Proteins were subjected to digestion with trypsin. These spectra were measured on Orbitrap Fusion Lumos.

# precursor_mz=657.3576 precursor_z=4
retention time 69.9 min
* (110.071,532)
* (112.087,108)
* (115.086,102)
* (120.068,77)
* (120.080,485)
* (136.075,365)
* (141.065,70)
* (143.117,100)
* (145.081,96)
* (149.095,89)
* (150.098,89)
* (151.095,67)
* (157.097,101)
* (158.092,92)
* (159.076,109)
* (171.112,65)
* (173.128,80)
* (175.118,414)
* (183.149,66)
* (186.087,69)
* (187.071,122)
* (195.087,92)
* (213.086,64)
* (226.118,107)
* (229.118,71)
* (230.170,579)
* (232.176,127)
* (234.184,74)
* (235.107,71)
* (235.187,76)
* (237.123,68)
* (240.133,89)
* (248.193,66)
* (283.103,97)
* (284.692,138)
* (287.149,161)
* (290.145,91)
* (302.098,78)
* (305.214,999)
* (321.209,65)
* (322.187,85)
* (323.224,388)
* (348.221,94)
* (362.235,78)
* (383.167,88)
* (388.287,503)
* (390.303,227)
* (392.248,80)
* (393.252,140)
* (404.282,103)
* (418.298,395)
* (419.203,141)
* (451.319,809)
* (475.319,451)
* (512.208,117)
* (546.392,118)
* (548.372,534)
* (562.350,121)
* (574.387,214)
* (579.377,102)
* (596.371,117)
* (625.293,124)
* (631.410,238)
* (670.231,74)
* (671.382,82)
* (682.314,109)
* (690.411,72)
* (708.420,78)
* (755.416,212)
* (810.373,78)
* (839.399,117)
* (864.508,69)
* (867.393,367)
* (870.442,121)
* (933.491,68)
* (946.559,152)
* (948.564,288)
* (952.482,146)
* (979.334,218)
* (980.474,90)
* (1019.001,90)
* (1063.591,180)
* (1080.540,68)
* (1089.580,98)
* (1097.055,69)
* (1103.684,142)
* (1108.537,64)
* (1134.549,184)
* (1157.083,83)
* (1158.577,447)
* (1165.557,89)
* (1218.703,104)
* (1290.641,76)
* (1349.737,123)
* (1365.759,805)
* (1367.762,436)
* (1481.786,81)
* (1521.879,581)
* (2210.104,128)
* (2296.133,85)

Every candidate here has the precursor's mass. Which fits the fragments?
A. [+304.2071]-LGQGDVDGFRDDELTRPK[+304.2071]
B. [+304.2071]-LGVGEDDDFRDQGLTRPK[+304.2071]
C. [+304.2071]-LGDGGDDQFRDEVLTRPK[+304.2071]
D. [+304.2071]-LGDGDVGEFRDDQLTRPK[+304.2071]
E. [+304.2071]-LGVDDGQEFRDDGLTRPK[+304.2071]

The peptide is [+304.2071]-LGVGEDDDFRDQGLTRPK[+304.2071] (B). Matched b and y ions: 5 for A, 9 for B, 4 for C, 4 for D and 5 for E.

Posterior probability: 99%
Marked peaks:
451.319 y1
548.372 y2
1103.684 y7
1218.703 y8
1521.879 y10
418.298 b1
475.319 b2
574.387 b3
631.410 b4
390.303 a1
546.392 a3
302.098 int GED
419.203 int DFR
112.087 imm(R-NH3)
120.080 imm(F)
305.214 intact tag